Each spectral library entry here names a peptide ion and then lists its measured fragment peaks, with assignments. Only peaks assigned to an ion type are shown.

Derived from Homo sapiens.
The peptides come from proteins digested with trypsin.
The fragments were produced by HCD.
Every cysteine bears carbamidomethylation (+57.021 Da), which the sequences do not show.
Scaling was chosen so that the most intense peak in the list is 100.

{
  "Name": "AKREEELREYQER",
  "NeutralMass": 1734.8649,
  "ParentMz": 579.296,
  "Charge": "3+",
  "ions": [[102.055, 6, "immonium E"], [112.087, 9, "immonium R-NH3"], [136.076, 4, "immonium Y"], [157.109, 2, "y1-H2O"], [158.092, 8, "y1-NH3"], [175.119, 40, "y1"], [200.139, 4, "b2"], [287.135, 3, "y2-NH3"], [304.160, 2, "y2"], [356.240, 2, "b3"], [432.214, 6, "y3"], [485.280, 2, "b4"], [497.259, 100, "y7²⁺"], [506.779, 6, "b8²⁺"], [512.919, 4, "y11³⁺"], [513.253, 5, "y11³⁺ isotope"], [555.616, 2, "y12³⁺"], [561.783, 8, "y8²⁺"], [562.283, 10, "y8²⁺ isotope"], [571.297, 5, "b9²⁺"], [573.293, 5, "precursor-H2O³⁺"], [573.620, 45, "precursor-NH3³⁺"], [595.282, 8, "y4"], [614.324, 8, "b5"], [626.299, 5, "y9²⁺"], [681.815, 3, "y10-H2O²⁺"], [690.826, 9, "y10²⁺"], [715.371, 4, "a6"], [716.859, 10, "b11²⁺"], [724.325, 11, "y5"], [743.367, 36, "b6"], [760.357, 10, "y11-NH3²⁺"], [781.383, 23, "b12²⁺"]]
}
How sure: confident

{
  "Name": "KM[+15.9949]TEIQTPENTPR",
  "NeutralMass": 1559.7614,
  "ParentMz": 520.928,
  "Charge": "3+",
  "ions": [[101.071, 33, "immonium Q"], [102.055, 18, "immonium E"], [175.119, 34, "y1"], [255.144, 6, "y2-NH3"], [272.171, 16, "y2"], [357.182, 72, "y6²⁺"], [373.219, 9, "y3"], [424.715, 5, "b7²⁺"], [442.226, 5, "b4-CH4SO"], [487.262, 45, "y4"], [506.229, 30, "b4"], [616.302, 25, "y5"], [619.312, 28, "b5"], [696.326, 5, "y6-NH3"], [713.357, 100, "y6"], [747.376, 17, "b6"], [814.408, 22, "y7"]]
}
How sure: confident